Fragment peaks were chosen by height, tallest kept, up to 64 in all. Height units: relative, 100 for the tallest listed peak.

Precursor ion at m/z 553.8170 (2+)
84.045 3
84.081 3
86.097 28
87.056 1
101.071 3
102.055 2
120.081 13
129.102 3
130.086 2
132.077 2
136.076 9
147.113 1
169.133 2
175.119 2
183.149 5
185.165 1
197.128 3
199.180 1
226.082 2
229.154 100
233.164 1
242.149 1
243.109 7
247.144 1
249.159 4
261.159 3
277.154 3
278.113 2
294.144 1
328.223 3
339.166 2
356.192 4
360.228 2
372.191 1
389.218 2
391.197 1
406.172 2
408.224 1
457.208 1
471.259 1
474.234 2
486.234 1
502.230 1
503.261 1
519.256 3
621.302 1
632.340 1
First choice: LYNQLFVPI
Probability: 99%
Modified residues: none | Molecular formula: C55H83N11O13 | Bonds covered: 6 of 8 | Order taken from the database: L1-Y2, P8-I9
Matched peaks: imm Q-NH3 at 84.045, imm L/I at 86.097, imm N at 87.056, imm Q at 101.071, imm F at 120.081, imm Y at 136.076, internal VP-CO at 169.133, internal VP at 197.128, y2+ at 229.154, internal LF-CO at 233.164, internal QL at 242.149, internal NQ at 243.109, internal FV at 247.144, a2+ at 249.159, internal LF at 261.159, b2+ at 277.154, internal YN at 278.113, y3+ at 328.223, internal NQL at 356.192, internal LFV at 360.228, internal QLF at 389.218, b3+ at 391.197, internal YNQ at 406.172, b4-NH3+ at 502.230, internal NQLF at 503.261, b4+ at 519.256, b5+ at 632.340

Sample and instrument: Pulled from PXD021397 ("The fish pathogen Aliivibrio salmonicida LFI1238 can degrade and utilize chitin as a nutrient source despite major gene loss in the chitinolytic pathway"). Sample species: Aliivibrio salmonicida LFI1238. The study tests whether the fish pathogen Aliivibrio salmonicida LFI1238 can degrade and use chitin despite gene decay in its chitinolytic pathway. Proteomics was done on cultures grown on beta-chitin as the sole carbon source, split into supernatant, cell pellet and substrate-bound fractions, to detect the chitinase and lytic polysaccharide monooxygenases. Sample details: strain: LFI1238; medium: minimal medium with 1% beta-chitin as sole carbon source; time: mid-exponential phase. The proteins had been digested by trypsin. Acquired on Q Exactive with HCD.